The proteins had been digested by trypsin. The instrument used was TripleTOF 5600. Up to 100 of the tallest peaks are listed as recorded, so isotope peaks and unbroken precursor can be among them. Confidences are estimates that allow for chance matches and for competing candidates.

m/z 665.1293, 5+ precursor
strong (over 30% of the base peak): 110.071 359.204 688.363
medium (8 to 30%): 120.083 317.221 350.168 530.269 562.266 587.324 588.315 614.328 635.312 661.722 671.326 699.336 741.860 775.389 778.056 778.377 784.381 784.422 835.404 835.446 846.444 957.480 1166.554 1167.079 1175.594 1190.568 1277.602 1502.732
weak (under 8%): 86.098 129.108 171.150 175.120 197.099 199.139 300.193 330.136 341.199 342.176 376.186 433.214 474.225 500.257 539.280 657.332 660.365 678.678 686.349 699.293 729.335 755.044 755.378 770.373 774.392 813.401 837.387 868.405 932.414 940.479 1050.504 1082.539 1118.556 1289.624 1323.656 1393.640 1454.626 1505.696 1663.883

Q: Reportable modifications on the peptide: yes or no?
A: No, none.

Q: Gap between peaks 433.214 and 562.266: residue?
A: The step is 129.052; glutamate (E) has residue mass 129.043 and matches it.

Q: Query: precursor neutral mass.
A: Neutral mass: 3320.610 Da; formula: (m/z − 1.00728) × 5.

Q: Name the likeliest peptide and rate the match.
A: RFEEHLQHEAQERLQTMVSHFTIDPSR
Posterior probability: 0.99

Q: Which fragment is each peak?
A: 86.098: imm. L/I | 110.071: imm. H | 120.083: imm. F | 175.120: y1 | 341.199: y3-H2O | 342.176: y3-NH3 | 350.168: b5^2 | 359.204: y3 | 433.214: b3 | 474.225: y4 | 530.269: y9^2 | 539.280: b8^2 | 562.266: b4 | 587.324: y5 | 661.722: precursor-NH3^5 | 671.326: y6-NH3 | 688.363: y6 | 699.336: b5 | 755.044: b18^3 | 755.378: b18^3+i | 835.446: y7 | 837.387: b13-NH3^2 | 940.479: b7 | 957.480: b15-H2O^2 | 1082.539: b17^2 | 1166.554: b19-H2O^2 | 1167.079: b19-NH3^2 | 1175.594: b19^2 | 1277.602: b10 | 1289.624: y11

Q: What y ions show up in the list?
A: y1, y3, y4, y5, y6, y7, y9 and y11.

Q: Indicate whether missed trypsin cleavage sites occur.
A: Total missed: 2 (after R1 and R13).

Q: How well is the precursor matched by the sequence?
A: Theoretical m/z = 665.1295, thus error = -0.2 ppm.

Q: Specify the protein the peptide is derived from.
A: Universal stress protein UP12 (uspG, P39177), residues 57 to 83.